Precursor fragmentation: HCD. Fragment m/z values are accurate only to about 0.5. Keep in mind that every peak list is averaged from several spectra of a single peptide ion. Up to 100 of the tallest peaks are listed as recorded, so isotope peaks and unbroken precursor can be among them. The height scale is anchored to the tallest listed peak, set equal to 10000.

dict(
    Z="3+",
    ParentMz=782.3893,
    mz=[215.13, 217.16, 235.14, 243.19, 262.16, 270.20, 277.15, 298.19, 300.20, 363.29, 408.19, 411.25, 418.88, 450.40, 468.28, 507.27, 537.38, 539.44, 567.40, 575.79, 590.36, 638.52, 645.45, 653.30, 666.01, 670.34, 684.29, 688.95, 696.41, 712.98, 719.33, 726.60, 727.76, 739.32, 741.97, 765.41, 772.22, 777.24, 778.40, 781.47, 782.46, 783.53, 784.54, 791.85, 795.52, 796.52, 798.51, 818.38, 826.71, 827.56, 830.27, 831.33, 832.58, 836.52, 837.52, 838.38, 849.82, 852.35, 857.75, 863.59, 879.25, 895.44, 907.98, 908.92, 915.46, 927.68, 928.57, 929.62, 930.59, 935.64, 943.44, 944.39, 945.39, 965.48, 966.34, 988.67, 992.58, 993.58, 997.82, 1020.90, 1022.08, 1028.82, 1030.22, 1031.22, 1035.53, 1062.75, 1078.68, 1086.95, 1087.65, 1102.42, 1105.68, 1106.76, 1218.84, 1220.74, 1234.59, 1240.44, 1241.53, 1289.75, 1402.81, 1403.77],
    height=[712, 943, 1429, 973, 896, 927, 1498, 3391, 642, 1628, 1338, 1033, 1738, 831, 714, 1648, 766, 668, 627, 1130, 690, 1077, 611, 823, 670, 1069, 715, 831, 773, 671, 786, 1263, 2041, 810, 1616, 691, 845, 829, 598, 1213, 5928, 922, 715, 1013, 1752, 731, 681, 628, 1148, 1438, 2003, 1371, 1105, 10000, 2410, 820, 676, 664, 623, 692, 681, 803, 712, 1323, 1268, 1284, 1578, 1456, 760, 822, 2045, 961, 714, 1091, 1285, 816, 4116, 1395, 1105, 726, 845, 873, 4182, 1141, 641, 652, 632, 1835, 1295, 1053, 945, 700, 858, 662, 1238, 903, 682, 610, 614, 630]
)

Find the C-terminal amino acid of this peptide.
K, lysine.

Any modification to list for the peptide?
Yes. Reportable: oxidation on M1, carbamidomethylation on C6 and a heavy SILAC label on L20.

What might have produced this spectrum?
M[Oxidation]EMVYC[Carbamidomethyl]LPAELGVPTTSSPL[Label:13C(6)]K
Certainty: 85%
Other possibilities: MEM[Oxidation]VYC[Carbamidomethyl]LPAELGVPTTSSPL[Label:13C(6)]K (confidence 15%)
The peaks do not settle the modification site.

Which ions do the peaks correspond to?
mz,ion
277.15,b2
363.29,y3
408.19,b3
418.88,y8^2
450.40,y4
468.28,y9^2
507.27,b4
537.38,y5
638.52,y6
653.30,y13^2 or b5-NH3
670.34,b5
830.27,b6
831.33,b6 M+1
836.52,y8
837.52,y8 M+1
915.46,a7
935.64,y9
943.44,b7
944.39,b7 M+1
992.58,y10
993.58,y10 M+1
1087.65,y11-H2O
1105.68,y11
1106.76,y11 M+1
1234.59,y12
1240.44,b10
1241.53,b10 M+1
1402.81,y14
1403.77,y14 M+1

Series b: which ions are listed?
b2, b3, b4, b5, b6, b7 and b10.

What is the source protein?
Arginine repressor (argR, P0A6D0), residues 63 to 83.